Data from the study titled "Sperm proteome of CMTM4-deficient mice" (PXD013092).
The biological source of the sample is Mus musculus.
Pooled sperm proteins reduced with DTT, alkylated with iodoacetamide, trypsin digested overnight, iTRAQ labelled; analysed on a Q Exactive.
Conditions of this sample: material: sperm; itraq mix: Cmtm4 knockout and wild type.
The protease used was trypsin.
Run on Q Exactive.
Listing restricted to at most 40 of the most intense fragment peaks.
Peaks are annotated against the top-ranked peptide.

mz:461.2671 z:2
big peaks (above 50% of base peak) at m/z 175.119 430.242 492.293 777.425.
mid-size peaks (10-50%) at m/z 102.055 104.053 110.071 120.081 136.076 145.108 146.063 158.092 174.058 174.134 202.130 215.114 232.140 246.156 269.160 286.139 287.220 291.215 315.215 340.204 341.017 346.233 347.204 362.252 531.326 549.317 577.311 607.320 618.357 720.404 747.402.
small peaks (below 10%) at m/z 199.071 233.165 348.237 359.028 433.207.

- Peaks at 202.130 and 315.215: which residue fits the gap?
  A residue mass of 113.084, that of leucine or isoleucine (L/I), matches the observed gap of 113.085.

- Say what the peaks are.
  {"175.12": "y1", "232.14": "y2", "492.29": "y4", "607.32": "y5", "720.40": "y6", "202.13": "b1", "315.22": "b2", "430.24": "b3", "577.31": "b4", "158.09": "y1-NH3", "215.11": "y2-NH3", "174.13": "a1", "287.22": "a2", "549.32": "a4", "433.21": "internal DFIG", "120.08": "imm(F)", "145.11": "whole tag"}

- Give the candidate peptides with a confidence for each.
  (+144.10)-GIDFIGR
Posterior probability: 0.98